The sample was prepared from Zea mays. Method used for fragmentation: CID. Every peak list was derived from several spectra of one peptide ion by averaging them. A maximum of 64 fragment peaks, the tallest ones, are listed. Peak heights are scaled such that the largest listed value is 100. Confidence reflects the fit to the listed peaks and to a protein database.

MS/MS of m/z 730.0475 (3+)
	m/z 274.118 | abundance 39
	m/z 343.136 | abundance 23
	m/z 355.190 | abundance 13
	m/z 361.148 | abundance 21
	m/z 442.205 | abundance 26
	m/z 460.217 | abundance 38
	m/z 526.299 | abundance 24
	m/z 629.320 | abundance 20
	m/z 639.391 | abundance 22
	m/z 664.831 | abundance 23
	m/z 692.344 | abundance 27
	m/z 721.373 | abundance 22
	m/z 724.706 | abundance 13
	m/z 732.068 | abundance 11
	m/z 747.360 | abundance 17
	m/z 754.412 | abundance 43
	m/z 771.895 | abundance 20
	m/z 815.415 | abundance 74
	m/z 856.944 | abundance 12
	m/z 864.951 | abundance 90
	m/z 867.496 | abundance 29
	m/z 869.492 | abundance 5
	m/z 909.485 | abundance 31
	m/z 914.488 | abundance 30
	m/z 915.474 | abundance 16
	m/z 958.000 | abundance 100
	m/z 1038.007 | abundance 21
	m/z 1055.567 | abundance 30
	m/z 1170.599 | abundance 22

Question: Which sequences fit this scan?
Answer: LC(+57.02)SVVSTLASDSTLDITHIR (99%)

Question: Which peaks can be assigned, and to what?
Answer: 274.118 (b2), 343.136 (b3-H2O), 361.148 (b3), 442.205 (b4-H2O), 460.217 (b4), 526.299 (y4), 629.320 (y11++), 639.391 (y5), 664.831 (y12++), 692.344 (y19+++), 721.373 (y13++), 747.360 (b7), 754.412 (y6), 771.895 (y14++), 815.415 (y15++), 864.951 (y16++), 867.496 (y7), 914.488 (y17++), 958.000 (y18++), 1038.007 (y19++), 1055.567 (y9), 1170.599 (y10)